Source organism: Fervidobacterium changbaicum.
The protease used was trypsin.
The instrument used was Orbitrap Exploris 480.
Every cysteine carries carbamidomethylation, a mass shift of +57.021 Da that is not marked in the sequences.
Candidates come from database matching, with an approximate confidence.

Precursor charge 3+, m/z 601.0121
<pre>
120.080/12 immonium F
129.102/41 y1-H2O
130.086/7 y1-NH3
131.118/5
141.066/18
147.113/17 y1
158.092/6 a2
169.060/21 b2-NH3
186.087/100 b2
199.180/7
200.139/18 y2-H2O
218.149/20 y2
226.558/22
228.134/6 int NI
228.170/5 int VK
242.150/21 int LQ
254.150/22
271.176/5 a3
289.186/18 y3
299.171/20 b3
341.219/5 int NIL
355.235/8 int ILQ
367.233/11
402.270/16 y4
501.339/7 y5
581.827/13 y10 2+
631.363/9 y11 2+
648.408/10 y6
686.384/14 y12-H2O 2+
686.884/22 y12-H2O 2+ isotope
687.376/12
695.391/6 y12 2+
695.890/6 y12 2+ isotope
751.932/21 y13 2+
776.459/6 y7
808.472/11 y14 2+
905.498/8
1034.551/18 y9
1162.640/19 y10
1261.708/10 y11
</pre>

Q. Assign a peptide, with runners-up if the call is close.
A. ANILQVKEEQFVLAAK [confident]

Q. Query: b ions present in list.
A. b2 and b3.

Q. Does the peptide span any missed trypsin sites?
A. Yes, 1: after K7.

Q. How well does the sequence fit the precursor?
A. Theoretical m/z = 601.0121, thus error = 0.0 ppm.

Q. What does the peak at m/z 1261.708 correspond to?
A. The ion y11 accounts for m/z 1261.708: the last 11 residues (VKEEQFVLAAK), charge 1+.